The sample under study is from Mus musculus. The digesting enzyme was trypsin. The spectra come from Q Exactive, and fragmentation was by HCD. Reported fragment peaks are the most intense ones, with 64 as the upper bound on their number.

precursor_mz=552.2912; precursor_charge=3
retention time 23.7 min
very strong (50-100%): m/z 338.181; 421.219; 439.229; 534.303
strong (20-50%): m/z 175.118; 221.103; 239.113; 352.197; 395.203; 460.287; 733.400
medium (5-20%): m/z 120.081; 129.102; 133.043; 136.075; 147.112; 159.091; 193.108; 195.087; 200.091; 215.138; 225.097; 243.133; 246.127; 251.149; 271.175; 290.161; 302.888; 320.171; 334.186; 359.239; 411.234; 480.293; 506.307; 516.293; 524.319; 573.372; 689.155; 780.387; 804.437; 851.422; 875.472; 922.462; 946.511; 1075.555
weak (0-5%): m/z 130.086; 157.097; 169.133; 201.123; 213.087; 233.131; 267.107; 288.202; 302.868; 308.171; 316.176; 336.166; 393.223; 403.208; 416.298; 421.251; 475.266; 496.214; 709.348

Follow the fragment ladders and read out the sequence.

Precursor m/z 552.2912 at 3+ works out to 1653.852 Da neutral mass.

y ladder as read from the C-terminus, with water plus a proton (19.018) as the base:
y1 175.118: +156.100 = R
y2 288.202: +113.084 = L/I
y3 359.239: +71.037 = A
y4 460.287: +101.048 = T
y5 573.372: +113.085 = L/I
y6 733.400: +160.028 = C(+57.02)
y7 804.437: +71.037 = A
y8 875.472: +71.035 = A
y9 946.511: +71.039 = A
y10 1075.555: +129.044 = E
Remaining mass between the last y ion and MH+: 579.30 = an unread stretch

From a start of one proton (1.007), the b ions read from the N-terminal end:
b2 243.133: +242.126 = a gap, perhaps E + L/I, or K + N
b? 709.348: +466.215 = an unread stretch
b? 780.387: +71.039 = A
b? 851.422: +71.035 = A
b? 922.462: +71.040 = A

b 243.133 plus y 1075.555 differs from the neutral mass plus two protons by 337.18 = an unread stretch

So far the sequence reads [242.126][337.18]EAAAC[+57.0215]LTALR, with masses in place of the unread parts. I and L are not distinguished.

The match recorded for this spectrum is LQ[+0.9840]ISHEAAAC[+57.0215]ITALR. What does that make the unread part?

242.126: LQ[+0.9840], 242.127 by calculation
337.18: ISH, 337.175 by calculation
The whole peptide comes to 1653.851 Da, against 1653.852 measured.

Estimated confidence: 0.98
Annotated peaks:
133.043  imm(C(cam))
175.118  y1
215.138  a2
243.133  b2
271.175  y2-NH3
288.202  y2
320.171  int(ISH-H2O)
338.181  int(ISH)
359.239  y3
460.287  y4
573.372  y5
709.348  b6
733.400  y6
780.387  b7
804.437  y7
851.422  b8
875.472  y8
922.462  b9
946.511  y9
1075.555  y10